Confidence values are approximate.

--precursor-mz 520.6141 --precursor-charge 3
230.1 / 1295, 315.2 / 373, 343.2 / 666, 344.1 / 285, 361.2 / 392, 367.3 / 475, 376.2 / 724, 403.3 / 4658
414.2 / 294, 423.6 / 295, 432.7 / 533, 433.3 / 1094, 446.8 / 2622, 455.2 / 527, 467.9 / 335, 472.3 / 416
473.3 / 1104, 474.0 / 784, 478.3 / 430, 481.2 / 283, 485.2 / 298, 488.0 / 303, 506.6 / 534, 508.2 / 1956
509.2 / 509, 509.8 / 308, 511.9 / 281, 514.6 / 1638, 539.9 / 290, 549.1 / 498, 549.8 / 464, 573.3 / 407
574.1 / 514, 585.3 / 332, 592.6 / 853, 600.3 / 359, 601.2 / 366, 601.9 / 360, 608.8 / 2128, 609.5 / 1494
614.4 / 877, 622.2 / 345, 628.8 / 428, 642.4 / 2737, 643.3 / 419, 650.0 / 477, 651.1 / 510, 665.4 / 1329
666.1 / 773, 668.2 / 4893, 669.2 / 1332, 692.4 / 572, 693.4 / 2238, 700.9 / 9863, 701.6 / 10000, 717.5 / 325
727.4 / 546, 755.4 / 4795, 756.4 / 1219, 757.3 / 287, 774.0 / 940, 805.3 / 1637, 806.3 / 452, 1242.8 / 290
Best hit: [TMT6plex]-EILGIHC[Carbamidomethyl]FGER, probability 0.99
PTMs: a TMT 6/10/11-plex tag on the N-terminus and carbamidomethylation on C7
Molecular formula: C66[13C]4H111N18[15N]O19S
Precursor mass error: +4.9 ppm
Intensity explained: 44%
Cleavages seen: 10 of 10
Taxon: Escherichia coli
Observed mass: 1558.820 Da
Order not fixed by the main ion series: none
Peaks accounted for:
230.1 / 1295 [?], 315.2 / 373 [?], 343.2 / 666 [y3-H2O], 344.1 / 285 [?], 361.2 / 392 [y3], 367.3 / 475 [?], 376.2 / 724 [?], 403.3 / 4658 [y6++]
414.2 / 294 [?], 423.6 / 295 [?], 432.7 / 533 [?], 433.3 / 1094 [?], 446.8 / 2622 [b6++], 455.2 / 527 [?], 467.9 / 335 [?], 472.3 / 416 [b2]
473.3 / 1104 [?], 474.0 / 784 [?], 478.3 / 430 [?], 481.2 / 283 [?], 485.2 / 298 [?], 488.0 / 303 [?], 506.6 / 534 [?], 508.2 / 1956 [y4]
509.2 / 509 [y4 M+1], 509.8 / 308 [?], 511.9 / 281 [?], 514.6 / 1638 [prec-H2O+++], 539.9 / 290 [?], 549.1 / 498 [?], 549.8 / 464 [?], 573.3 / 407 [?]
574.1 / 514 [?], 585.3 / 332 [b3], 592.6 / 853 [?], 600.3 / 359 [b8++], 601.2 / 366 [y10++], 601.9 / 360 [?], 608.8 / 2128 [?], 609.5 / 1494 [?]
614.4 / 877 [a4], 622.2 / 345 [?], 628.8 / 428 [b9++], 642.4 / 2737 [b4], 643.3 / 419 [b4 M+1], 650.0 / 477 [?], 651.1 / 510 [?], 665.4 / 1329 [?]
666.1 / 773 [?], 668.2 / 4893 [y5], 669.2 / 1332 [y5 M+1], 692.4 / 572 [?], 693.4 / 2238 [b10++], 700.9 / 9863 [?], 701.6 / 10000 [?], 717.5 / 325 [?]
727.4 / 546 [?], 755.4 / 4795 [b5], 756.4 / 1219 [b5 M+1], 757.3 / 287 [?], 774.0 / 940 [?], 805.3 / 1637 [y6], 806.3 / 452 [y6 M+1], 1242.8 / 290 [?]

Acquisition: Organism: Escherichia coli. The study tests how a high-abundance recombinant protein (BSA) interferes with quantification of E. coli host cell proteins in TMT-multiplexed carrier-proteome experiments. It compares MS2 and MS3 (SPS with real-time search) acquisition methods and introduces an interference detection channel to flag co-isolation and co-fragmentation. Conditions of this sample: strain: DH5-alpha; material: cell lysate digest; medium: LB broth. The digest was prepared with trypsin. Instrument: Orbitrap Fusion; fragmentation: CID. Expect fragment mass errors of up to 0.5 m/z.